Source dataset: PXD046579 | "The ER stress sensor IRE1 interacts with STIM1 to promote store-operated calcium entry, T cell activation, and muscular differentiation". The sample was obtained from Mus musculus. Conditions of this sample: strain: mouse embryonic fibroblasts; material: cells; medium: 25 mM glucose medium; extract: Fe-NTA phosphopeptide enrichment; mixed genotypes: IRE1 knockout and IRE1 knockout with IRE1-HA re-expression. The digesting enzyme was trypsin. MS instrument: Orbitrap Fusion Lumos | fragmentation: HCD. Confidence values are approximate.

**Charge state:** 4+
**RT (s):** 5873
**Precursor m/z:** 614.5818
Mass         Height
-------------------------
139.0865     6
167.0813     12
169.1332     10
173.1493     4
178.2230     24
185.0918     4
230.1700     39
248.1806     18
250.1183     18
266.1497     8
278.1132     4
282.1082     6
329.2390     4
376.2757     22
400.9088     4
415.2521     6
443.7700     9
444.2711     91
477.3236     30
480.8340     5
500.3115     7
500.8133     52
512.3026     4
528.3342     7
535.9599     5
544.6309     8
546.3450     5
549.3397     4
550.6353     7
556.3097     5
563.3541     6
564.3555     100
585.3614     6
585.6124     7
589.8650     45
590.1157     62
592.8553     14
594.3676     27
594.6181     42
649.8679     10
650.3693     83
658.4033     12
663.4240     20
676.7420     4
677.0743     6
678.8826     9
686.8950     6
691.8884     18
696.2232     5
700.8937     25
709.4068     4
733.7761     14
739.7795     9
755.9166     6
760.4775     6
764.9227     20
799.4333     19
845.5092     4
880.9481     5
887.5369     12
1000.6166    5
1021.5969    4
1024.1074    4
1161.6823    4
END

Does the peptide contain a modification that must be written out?
Affirmative: a TMT 6/10/11-plex tag on the N-terminus, a TMT 6/10/11-plex tag on K3, phosphorylation on S11 and a TMT 6/10/11-plex tag on K16.

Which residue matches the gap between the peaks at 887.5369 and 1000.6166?
Gap of 113.0797 observed, consistent with residue mass 113.0841 for leucine or isoleucine (L/I).

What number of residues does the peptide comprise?
It contains 16 residues.

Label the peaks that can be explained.
376.2757,y1
477.3236,y2
564.3555,y3
663.4240,y4
760.4775,y5
415.2521,b2
887.5369,b4
444.2711,b4^2
1000.6166,b5
500.8133,b5^2
549.3397,b6^2
592.8553,b7^2
650.3693,b8^2
700.8937,b9^2
764.9227,b10^2
546.3450,y3-H2O
691.8884,b9-H2O^2
755.9166,b10-H2O^2
799.4333,b11-H3PO4^2
167.0813,internal PS-H2O
185.0918,internal PS
696.2232,internal PSDTQS[+79.9663]
230.1700,intact tag

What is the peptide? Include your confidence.
[+229.1629]-NAK[+229.1629]DIPSDTQS[+79.9663]PVSTK[+229.1629]
Certainty: probable, 90%
Also possible: [+229.1629]-NAK[+229.1629]DIPSDT[+79.9663]QSPVSTK[+229.1629], outside chance, 10%
The site of the modification is ambiguous.

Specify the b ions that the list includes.
b2, b4, b5, b6, b7, b8, b9 and b10.

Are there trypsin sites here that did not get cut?
Uncut after K3; total 1.

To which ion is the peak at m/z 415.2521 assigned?
The peak at m/z 415.2521 is assigned to b2, which represents the first 2 residues (NA), charge 1+.

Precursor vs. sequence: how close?
Theoretical m/z = 614.5817, thus error = +0.2 ppm.